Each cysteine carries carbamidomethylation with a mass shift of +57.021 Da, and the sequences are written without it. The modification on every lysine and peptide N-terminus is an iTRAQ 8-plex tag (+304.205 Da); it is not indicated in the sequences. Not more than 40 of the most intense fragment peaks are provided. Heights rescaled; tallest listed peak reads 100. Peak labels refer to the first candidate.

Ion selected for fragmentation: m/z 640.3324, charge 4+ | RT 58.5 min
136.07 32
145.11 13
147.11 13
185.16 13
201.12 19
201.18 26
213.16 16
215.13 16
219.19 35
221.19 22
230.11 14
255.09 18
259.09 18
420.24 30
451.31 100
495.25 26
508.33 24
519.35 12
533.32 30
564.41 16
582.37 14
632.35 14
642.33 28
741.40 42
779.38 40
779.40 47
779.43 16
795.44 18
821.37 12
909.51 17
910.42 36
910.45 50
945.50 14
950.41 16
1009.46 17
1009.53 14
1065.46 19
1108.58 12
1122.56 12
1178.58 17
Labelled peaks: {"y1 +K": 451.31, "y5": 945.50, "y6 +Y": 1108.58, "b1 +D": 420.24, "b2 +I": 533.32, "b4 +MD": 779.38, "b5 +M": 910.42, "b7 +VL": 1122.56, "Y immonium": 136.07}
ID: DIMDMVLVTQYFDTMK
Confidence in the match: confident
Molecular formula: C100[13C]14H184N24[15N]2O33S3 | Calculated mass: 2557.3092 Da | Share of listed intensity explained: 32% | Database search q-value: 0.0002 | Observed mass: 2557.300 Da

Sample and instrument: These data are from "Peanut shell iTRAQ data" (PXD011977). The sample under study is from Arachis hypogaea. Sample conditions: run type: fraction series; material: shell; extract: high-pH reversed-phase peptide fraction; itraq channels: mixed treatment conditions. Digestion of the proteins employed trypsin. Acquisition was done on TripleTOF 5600.